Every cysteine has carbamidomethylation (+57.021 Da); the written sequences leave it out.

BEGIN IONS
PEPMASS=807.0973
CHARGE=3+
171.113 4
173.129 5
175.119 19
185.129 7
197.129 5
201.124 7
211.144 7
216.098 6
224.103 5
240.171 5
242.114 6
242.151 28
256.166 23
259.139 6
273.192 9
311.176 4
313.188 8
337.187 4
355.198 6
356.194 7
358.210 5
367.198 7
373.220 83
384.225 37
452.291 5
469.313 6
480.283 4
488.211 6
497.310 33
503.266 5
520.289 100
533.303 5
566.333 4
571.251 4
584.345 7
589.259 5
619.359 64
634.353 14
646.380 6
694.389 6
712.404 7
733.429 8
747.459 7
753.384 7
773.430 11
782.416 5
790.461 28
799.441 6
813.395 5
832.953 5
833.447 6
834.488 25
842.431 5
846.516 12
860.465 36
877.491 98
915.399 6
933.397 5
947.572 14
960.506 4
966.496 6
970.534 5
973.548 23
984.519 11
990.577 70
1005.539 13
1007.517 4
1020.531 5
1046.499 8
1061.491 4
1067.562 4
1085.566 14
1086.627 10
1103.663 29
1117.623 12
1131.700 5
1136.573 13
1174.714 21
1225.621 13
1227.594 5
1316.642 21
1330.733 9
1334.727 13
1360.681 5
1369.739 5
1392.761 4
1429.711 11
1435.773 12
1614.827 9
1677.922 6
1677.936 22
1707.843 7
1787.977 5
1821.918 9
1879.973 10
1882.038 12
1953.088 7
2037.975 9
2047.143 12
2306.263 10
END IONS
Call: AALQISQSGQTCALLSK(carb)VFPTR (0.90)
Modified residues: carbamylation on K17 | Chemical formula: C104H175N31O33S | Intensity explained: 68% | Observed mass: 2418.270 Da
Fragment ions: 175.119 (y1), 373.220 (y3), 520.289 (y4), 619.359 (y5), 790.461 (y6), 877.491 (y7), 990.577 (y8), 1103.663 (y9), 1174.714 (y10), 1334.727 (y11), 1435.773 (y12), 782.416 (y13²⁺), 256.166 (b3), 384.225 (b4), 497.310 (b5), 584.345 (b6), 712.404 (b7), 799.441 (b8), 984.519 (b10), 1085.566 (b11), 1316.642 (b13), 1429.711 (b14), 259.139 (y2-NH3), 356.194 (y3-NH3), 503.266 (y4-NH3), 773.430 (y6-NH3), 860.465 (y7-NH3), 973.548 (y8-NH3), 1086.627 (y9-NH3), 367.198 (b4-NH3), 480.283 (b5-NH3), 566.333 (b6-H2O), 694.389 (b7-H2O), 966.496 (b10-H2O), 1067.562 (b11-H2O), 1227.594 (b12-H2O), 469.313 (a5), 173.129 (IS-CO internal), 185.129 (AL internal), 201.124 (IS internal), 216.098 (SQ internal), 242.151 (LQ internal), 313.188 (ALQ internal), 358.210 (SK(carb)V internal)

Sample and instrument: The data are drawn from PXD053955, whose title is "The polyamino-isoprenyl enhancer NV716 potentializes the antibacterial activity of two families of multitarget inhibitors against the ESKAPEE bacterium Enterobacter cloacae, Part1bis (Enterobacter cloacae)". Biological source: Enterobacter cloacae. Sample conditions: strain: ATCC 23355; material: cell lysate; extract: streptavidin enrichment of click-labelled proteins. Protease: trypsin. Which instrument? Q Exactive Plus. Peaks come from MaxQuant's processed lists, in which most multiply charged fragments are given as 1+.